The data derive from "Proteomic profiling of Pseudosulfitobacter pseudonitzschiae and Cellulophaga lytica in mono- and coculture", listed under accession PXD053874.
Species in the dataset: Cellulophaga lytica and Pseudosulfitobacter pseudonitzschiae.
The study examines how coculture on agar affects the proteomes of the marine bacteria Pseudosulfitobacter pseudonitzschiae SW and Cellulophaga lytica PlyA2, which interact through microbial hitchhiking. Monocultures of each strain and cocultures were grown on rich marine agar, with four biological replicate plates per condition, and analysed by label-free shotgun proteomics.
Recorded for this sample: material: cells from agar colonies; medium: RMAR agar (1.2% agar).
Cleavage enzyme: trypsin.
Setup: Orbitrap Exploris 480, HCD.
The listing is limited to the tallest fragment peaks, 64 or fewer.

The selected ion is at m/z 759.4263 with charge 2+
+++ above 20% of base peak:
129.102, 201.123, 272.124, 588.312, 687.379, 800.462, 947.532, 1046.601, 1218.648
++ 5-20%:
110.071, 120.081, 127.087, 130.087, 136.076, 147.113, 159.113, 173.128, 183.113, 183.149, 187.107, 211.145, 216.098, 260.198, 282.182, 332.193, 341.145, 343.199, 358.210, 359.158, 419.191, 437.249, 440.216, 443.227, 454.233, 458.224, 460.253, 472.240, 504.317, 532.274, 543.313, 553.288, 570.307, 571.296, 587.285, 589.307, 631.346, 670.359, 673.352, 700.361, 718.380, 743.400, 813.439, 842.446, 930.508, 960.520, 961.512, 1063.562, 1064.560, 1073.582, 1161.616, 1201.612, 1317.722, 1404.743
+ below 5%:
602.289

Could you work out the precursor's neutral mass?
Neutral mass = 2 × (m/z − 1.00728) = 1516.838 Da.

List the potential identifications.
LSVGDVFIVQQNAK
Estimated confidence: very likely, 90%

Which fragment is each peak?
947.532: y8
687.379: y6
800.462: y7
1218.648: y11
588.312: y5
129.102: y1-H2O
1046.601: y9
201.123: b2
272.124: internal VGD
173.128: a2
120.081: immonium F
147.113: y1
282.182: b3-H2O
460.253: y4
472.240: b5
332.193: y3
454.233: b5-H2O
359.158: internal SVGD
1317.722: y12
187.107: internal SV
130.087: y1-NH3
183.113: b2-H2O
443.227: y4-NH3
419.191: internal GDVF
159.113: internal SV-CO
718.380: b7
930.508: y8-NH3
700.361: b7-H2O
1201.612: y11-NH3
670.359: y6-NH3
1404.743: y13

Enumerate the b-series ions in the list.
b2, b5 and b7.

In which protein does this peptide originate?
Cardiolipin synthetase (Celly_0166, F0RGH6, Cellulophaga lytica), residues 27 to 40.